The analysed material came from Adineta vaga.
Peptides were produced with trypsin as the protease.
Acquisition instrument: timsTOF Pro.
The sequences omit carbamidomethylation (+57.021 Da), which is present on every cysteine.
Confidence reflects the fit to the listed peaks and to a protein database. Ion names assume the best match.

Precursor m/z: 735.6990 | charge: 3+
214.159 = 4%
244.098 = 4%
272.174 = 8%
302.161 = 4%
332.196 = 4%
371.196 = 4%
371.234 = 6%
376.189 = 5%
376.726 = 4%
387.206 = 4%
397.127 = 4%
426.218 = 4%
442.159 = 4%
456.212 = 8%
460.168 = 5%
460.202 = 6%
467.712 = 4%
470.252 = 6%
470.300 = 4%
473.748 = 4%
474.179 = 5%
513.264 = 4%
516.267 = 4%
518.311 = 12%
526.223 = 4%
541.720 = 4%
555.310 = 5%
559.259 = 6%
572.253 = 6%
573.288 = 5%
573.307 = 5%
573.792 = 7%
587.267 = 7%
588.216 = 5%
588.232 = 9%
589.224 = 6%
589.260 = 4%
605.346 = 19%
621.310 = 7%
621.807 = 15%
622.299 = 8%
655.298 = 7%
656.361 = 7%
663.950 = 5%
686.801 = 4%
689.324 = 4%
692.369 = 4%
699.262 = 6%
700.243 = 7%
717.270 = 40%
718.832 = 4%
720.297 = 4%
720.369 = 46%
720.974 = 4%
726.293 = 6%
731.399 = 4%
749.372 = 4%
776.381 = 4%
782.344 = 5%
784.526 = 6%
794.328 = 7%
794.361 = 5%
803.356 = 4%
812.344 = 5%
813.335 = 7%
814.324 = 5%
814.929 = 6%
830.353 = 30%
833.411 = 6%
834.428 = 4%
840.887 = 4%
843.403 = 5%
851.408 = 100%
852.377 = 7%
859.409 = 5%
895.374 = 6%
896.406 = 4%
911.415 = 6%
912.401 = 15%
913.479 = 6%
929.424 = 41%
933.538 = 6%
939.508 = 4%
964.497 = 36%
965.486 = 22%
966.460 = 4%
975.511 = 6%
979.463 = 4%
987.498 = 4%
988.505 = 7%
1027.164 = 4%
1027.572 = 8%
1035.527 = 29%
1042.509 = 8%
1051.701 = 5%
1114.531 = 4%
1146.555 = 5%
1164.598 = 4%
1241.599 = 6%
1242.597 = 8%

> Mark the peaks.
272.174 y2 +PR, 518.311 y4 +FV, 605.346 y5 +S, 720.369 y6 +D, 851.408 y7 +M, 964.497 y8 +I, 1035.527 y9 +A, 460.168 b4, 588.232 b5 +Q, 717.270 b6 +E, 830.353 b7 +I, 929.424 b8 +V, 1042.509 b9 +I, 1241.599 b11 +QA, 833.411 y7-18, 473.748 y8-18(2+), 1146.555 y10-17, 573.288 y10-18(2+), 573.792 y10-17(2+), 442.159 b4-18, 699.262 b6-18, 700.243 b6-17, 812.344 b7-18, 813.335 b7-17, 911.415 b8-18, 912.401 b8-17, 371.196 internal QEI, 1242.597 b11 13C

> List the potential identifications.
- NESEQEIVIQAIMDSFVPR	near certain

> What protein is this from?
Dynein heavy chain, cytoplasmic (EDS130_LOCUS21755, A0A814RNX3, Adineta ricciae), residues 2159 to 2177; number of other genes with the same peptide: 2.

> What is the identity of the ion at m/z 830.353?
That's b7 at m/z 830.353, in other words the first 7 residues (NESEQEI), charge 1+.